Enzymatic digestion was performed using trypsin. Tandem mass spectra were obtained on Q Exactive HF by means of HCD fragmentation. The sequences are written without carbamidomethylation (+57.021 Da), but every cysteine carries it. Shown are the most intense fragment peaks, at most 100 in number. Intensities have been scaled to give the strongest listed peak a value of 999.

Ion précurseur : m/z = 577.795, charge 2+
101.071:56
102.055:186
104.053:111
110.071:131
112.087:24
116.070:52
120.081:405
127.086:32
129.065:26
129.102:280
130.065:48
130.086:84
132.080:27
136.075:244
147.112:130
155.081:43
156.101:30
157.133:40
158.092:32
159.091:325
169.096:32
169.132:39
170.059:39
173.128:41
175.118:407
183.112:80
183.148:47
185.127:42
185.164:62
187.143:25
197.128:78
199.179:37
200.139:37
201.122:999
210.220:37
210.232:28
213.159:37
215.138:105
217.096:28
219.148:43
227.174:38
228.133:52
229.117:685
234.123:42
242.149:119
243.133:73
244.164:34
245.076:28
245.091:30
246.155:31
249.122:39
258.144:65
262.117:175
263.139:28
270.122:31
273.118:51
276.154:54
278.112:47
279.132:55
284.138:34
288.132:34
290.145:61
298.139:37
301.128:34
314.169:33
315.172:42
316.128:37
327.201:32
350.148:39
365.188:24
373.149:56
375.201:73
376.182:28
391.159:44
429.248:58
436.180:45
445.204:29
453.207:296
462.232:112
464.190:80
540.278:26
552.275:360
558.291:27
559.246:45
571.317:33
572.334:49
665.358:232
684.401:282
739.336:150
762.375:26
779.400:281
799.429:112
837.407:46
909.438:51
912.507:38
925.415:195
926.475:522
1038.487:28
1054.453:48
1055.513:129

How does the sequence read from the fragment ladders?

For the precursor at m/z 577.795 in charge state 2+, the neutral mass is 1153.575 Da.

y series, C-terminal residue first, counted from water plus a proton (19.018):
y1 175.118: +156.100 = R
y2 290.145: +115.027 = D
y3 453.207: +163.062 = Y
y4 552.275: +99.068 = V
y5 665.358: +113.083 = L/I
y6 779.400: +114.042 = N
y7 926.475: +147.075 = F
y8 1055.513: +129.038 = E
Last y -> MH+ (whole peptide): 99.07 = V

b series from the N-terminal end, starting value H+ (1.007):
b2 229.117: +228.110 = a gap consistent with D + L/I, or E + V, or M + P
b3 376.182: +147.065 = F

The spectrum matches VEFNLVYDR, whose calculated mass is 1153.577 Da. The steps do not tell L from I, so the letters chosen there are not shown by the ladders.

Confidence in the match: almost certain
What each peak is: 201.122 (a2), 229.117 (b2), 926.475 (y7), 175.118 (y1), 120.081 (immonium F), 552.275 (y4), 453.207 (y3), 779.400 (y6), 136.075 (immonium Y), 665.358 (y5), 102.055 (immonium E), 262.117 (internal FN), 1055.513 (y8), 375.201 (internal FNL), 185.164 (internal LV-CO), 290.145 (y2), 373.149 (internal EFN-H2O), 228.133 (internal NL), 273.118 (y2-NH3), 909.438 (y7-NH3), 436.180 (y3-NH3), 391.159 (internal EFN), 234.123 (internal FN-CO), 200.139 (internal NL-CO), 213.159 (internal LV), 327.201 (internal NLV), 158.092 (y1-NH3), 1038.487 (y8-NH3), 376.182 (b3), 263.139 (internal VY), 762.375 (y6-NH3), 112.087 (immonium R-NH3)